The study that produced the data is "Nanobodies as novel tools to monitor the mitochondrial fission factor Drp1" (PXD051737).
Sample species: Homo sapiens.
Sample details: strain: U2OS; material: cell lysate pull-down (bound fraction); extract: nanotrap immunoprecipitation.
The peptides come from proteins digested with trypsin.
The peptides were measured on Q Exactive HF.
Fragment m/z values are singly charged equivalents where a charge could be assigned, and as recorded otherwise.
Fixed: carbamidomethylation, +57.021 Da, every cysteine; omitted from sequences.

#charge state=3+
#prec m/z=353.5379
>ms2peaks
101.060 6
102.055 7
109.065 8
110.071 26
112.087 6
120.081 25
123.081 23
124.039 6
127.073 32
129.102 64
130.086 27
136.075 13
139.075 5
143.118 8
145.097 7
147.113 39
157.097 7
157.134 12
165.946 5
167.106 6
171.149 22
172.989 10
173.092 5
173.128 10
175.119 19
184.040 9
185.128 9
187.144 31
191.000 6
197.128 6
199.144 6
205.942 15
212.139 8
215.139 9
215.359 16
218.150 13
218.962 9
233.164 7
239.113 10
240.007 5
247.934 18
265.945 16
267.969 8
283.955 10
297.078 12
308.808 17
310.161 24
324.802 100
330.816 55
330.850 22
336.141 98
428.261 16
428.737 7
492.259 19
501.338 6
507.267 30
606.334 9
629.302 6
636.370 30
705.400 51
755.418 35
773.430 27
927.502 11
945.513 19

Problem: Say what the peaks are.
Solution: 147.113 (y1), 218.150 (y2), 636.370 (y6), 773.430 (y7), 945.513 (y9), 185.128 (b2), 129.102 (y1-18), 130.086 (y1-17), 755.418 (y7-18), 428.737 (y8-18(2+)), 927.502 (y9-18), 157.134 (a2), 110.071 (immonium H), 120.081 (immonium F)

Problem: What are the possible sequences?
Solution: {"IATHTAFVAK": 0.99}

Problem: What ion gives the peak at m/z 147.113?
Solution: The ion y1 gives the peak at m/z 147.113; it corresponds to the last residue (K), charge 1+.

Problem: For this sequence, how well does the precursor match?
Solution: Calculated m/z: 353.5380; error: -0.1 ppm.